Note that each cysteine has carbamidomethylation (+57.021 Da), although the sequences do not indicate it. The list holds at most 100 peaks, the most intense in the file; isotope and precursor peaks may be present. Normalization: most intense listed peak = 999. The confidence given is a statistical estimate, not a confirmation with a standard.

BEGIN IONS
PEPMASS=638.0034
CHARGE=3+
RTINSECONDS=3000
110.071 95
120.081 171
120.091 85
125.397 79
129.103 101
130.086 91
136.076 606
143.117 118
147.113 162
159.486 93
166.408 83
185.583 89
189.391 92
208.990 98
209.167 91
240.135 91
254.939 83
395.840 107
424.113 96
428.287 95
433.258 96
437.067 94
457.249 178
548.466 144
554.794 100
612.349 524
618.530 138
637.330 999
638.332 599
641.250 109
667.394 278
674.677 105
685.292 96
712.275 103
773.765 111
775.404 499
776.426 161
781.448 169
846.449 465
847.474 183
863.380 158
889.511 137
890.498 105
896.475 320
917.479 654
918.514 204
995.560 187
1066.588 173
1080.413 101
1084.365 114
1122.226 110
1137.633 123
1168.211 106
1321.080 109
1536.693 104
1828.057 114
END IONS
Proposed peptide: [Acetyl]-RSLGVGYAAVDNPIFYK [90%]
Elemental formula: C89H134N22O25; Share of listed intensity explained: 36%; Cleavages seen: 7 of 16; Protein: NAD(P) transhydrogenase, mitochondrial (NNT, Q13423); Location: 1043-1059; Precursor neutral mass: 1910.988 Da
Explained peaks: 917.479 b9; 136.076 imm Y; 612.349 b6; 775.404 b7; 846.449 b8; 667.394 y5; 457.249 y3; 120.081 imm F; 147.113 y1; 129.103 y1-18; 130.086 y1-17

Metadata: Biological source: Homo sapiens. The peptides come from proteins digested with trypsin. Fragmentation: HCD.